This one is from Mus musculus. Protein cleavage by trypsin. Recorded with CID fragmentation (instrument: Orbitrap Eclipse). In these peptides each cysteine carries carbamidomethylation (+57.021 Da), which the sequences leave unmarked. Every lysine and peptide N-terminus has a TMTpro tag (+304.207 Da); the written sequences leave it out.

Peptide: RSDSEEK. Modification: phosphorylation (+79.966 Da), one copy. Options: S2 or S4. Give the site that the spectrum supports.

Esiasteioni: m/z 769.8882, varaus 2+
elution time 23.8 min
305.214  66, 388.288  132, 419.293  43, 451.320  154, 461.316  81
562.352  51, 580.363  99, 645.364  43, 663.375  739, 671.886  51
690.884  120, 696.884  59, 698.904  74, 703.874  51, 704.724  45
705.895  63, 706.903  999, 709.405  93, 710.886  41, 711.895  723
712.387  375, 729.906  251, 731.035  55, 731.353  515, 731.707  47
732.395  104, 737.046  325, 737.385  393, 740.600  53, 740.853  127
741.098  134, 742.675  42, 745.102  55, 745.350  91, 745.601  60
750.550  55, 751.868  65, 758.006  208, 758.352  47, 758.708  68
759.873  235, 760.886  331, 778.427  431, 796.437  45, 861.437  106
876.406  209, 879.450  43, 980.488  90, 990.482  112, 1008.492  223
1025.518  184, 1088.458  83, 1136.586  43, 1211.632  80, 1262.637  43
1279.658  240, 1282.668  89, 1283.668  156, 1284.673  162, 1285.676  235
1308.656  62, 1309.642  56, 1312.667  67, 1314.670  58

The modification lies on S4, hence RSDS[+79.9663]EEK. There is a fit between b3 at 663.375 and y4 at 876.406 and S4, and none between b3 at 663.375 and y4 at 876.406 and S2.

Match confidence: confident
Labelled peaks:
* 305.214 = whole tag
* 451.320 = y1
* 461.316 = b1
* 562.352 = y2-H2O
* 580.363 = y2
* 645.364 = b3-H2O
* 663.375 = b3
* 709.405 = y3
* 732.395 = b4-H3PO4
* 760.886 = precursor-H2O(2+)
* 778.427 = y4-H3PO4
* 861.437 = b5-H3PO4
* 876.406 = y4
* 980.488 = y6-H3PO4
* 990.482 = b6-H3PO4
* 1088.458 = b6